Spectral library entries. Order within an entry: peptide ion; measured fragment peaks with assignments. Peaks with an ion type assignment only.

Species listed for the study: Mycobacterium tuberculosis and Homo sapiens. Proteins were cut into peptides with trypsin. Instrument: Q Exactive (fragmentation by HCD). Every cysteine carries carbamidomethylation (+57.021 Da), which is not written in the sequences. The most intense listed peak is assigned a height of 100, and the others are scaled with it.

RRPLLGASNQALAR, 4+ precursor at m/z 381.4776
<peaks>
158.092   19 y1-NH3
175.118   89 y1
211.144   84 PL internal
246.155   67 y2
347.229   67 b6++
359.238   100 y3
412.265   21 y4-H2O
417.259   27 b8-H2O++
426.264   73 b8++
430.276   71 y4
483.284   84 b9++
538.796   22 b10-NH3++
</peaks>
Probability correct: 0.99

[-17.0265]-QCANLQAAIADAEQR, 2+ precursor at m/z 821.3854
<peaks>
133.043   6 imm. C(cam)
158.092   7 y1-NH3
175.118   23 y1
186.087   8 AN internal
244.074   14 a2
272.069   59 b2
286.149   7 y2-NH3
299.170   8 ANL internal
303.176   32 y2
343.106   38 b3
429.154   15 a4
432.219   7 y3
457.148   58 b4
503.254   55 y4
542.239   7 a5
570.232   100 b5
618.282   29 y5
681.261   12 b6-NH3
689.319   77 y6
698.285   8 b6
752.302   11 b7-NH3
769.328   39 b7
802.403   48 y7
840.357   6 b8
873.439   62 y8
944.476   78 y9
1055.509   15 y10-NH3
1072.534   50 y10
1185.616   12 y11
</peaks>
Probability correct: 0.99